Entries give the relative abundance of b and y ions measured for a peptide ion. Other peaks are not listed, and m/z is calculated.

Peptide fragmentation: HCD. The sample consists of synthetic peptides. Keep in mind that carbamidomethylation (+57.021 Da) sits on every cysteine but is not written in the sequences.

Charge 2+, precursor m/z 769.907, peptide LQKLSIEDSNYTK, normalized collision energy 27
mz=147.113, i=7, label=y(1) | mz=242.150, i=61, label=b(2) |
mz=248.160, i=11, label=y(2) | mz=370.245, i=19, label=b(3) |
mz=411.224, i=6, label=y(3) | mz=483.329, i=46, label=b(4) |
mz=525.267, i=3, label=y(4) | mz=570.361, i=10, label=b(5) |
mz=612.299, i=17, label=y(5) | mz=646.330, i=1, label=b(11)²⁺ |
mz=649.335, i=100, label=y(11)²⁺ | mz=683.445, i=9, label=b(6) |
mz=713.365, i=11, label=y(12)²⁺ | mz=727.326, i=12, label=y(6) |
mz=812.488, i=3, label=b(7) | mz=856.368, i=33, label=y(7) |
mz=927.515, i=7, label=b(8) | mz=969.452, i=25, label=y(8) |
mz=1056.484, i=94, label=y(9) | mz=1128.589, i=2, label=b(10) |
mz=1169.568, i=73, label=y(10) | mz=1291.653, i=5, label=b(11) |
mz=1297.663, i=46, label=y(11) | mz=1392.701, i=3, label=b(12)

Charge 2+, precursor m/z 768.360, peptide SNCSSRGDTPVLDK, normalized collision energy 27
mz=147.113, i=56, label=y(1) | mz=262.140, i=89, label=y(2) |
mz=375.224, i=64, label=y(3) | mz=531.717, i=11, label=b(10)²⁺ |
mz=571.345, i=54, label=y(5) | mz=581.251, i=15, label=b(11)²⁺ |
mz=672.393, i=88, label=y(6) | mz=864.326, i=100, label=b(8) |
mz=965.374, i=77, label=b(9) | mz=1161.495, i=76, label=b(11) |
mz=1274.579, i=68, label=b(12) | mz=1389.606, i=62, label=b(13)

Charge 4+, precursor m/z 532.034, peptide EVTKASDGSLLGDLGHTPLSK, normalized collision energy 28
mz=147.113, i=8, label=y(1) | mz=228.134, i=2, label=y(6)³⁺ |
mz=229.118, i=4, label=b(2) | mz=234.145, i=7, label=y(2) |
mz=247.141, i=2, label=y(7)³⁺ | mz=341.698, i=3, label=y(6)²⁺ |
mz=347.229, i=2, label=y(3) | mz=370.208, i=5, label=y(7)²⁺ |
mz=379.880, i=7, label=y(11)³⁺ | mz=417.575, i=3, label=y(12)³⁺ |
mz=426.751, i=14, label=y(8)²⁺ | mz=444.282, i=11, label=y(4) |
mz=484.264, i=7, label=y(9)²⁺ | mz=512.775, i=100, label=y(10)²⁺ |
mz=545.329, i=6, label=y(5) | mz=569.317, i=100, label=y(11)²⁺ |
mz=599.323, i=6, label=y(18)³⁺ | mz=625.859, i=17, label=y(12)²⁺ |
mz=633.006, i=15, label=y(19)³⁺ | mz=669.375, i=6, label=y(13)²⁺ |
mz=682.388, i=5, label=y(6) | mz=697.886, i=5, label=y(14)²⁺ |
mz=722.370, i=2, label=b(15)²⁺ | mz=731.357, i=3, label=b(7) |
mz=739.410, i=11, label=y(7) | mz=755.399, i=2, label=y(15)²⁺ |
mz=788.378, i=2, label=b(8) | mz=798.915, i=2, label=y(16)²⁺ |
mz=834.434, i=5, label=y(17)²⁺ | mz=852.494, i=3, label=y(8) |
mz=875.411, i=5, label=b(9) | mz=967.521, i=2, label=y(9) |
mz=988.495, i=3, label=b(10) | mz=1024.542, i=5, label=y(10)